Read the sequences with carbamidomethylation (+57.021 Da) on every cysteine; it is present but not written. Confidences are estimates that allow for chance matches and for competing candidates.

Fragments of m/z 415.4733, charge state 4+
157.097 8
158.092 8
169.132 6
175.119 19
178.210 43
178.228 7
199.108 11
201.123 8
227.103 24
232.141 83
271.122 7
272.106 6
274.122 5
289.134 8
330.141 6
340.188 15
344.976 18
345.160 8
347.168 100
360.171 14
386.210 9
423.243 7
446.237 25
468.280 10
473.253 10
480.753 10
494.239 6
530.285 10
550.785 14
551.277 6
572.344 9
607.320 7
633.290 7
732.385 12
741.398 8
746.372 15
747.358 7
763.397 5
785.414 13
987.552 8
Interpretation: CKALCLKPELVN(deam)GR
Confidence in the match: 50%
Lower-ranked matches: CKALCLKPEIVN(deam)GR - 50%
I/L variants: identical fragment masses.
Measured neutral mass: 1657.864 Da
Annotation (top candidate):
157.097 8 ?
158.092 8 y1-NH3
169.132 6 ?
175.119 19 y1
178.210 43 ?
178.228 7 ?
199.108 11 internal PE-CO
201.123 8 ?
227.103 24 internal PE
232.141 83 y2
271.122 7 b2-H2O
272.106 6 b2-NH3
274.122 5 internal LC
289.134 8 b2
330.141 6 y3-NH3
340.188 15 internal PEL
344.976 18 ?
345.160 8 internal ALC
347.168 100 y3
360.171 14 b3
386.210 9 ?
423.243 7 ?
446.237 25 y4
468.280 10 internal LKPE
473.253 10 b4
480.753 10 ?
494.239 6 ?
530.285 10 ?
550.785 14 b9^2
551.277 6 ?
572.344 9 ?
607.320 7 b10^2
633.290 7 b5
732.385 12 ?
741.398 8 ?
746.372 15 b6
747.358 7 ?
763.397 5 ?
785.414 13 y7
987.552 8 ?

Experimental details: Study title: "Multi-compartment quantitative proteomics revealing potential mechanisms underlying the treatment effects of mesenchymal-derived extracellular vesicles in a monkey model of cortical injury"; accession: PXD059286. This sample is of Macaca mulatta origin. Sample conditions: material: depleted plasma; health: cortical injury of primary motor cortex; time: 14 days after injury (before second infusion). The peptides come from proteins digested with trypsin. Fragment spectra were generated by HCD and measured on Orbitrap Fusion Lumos.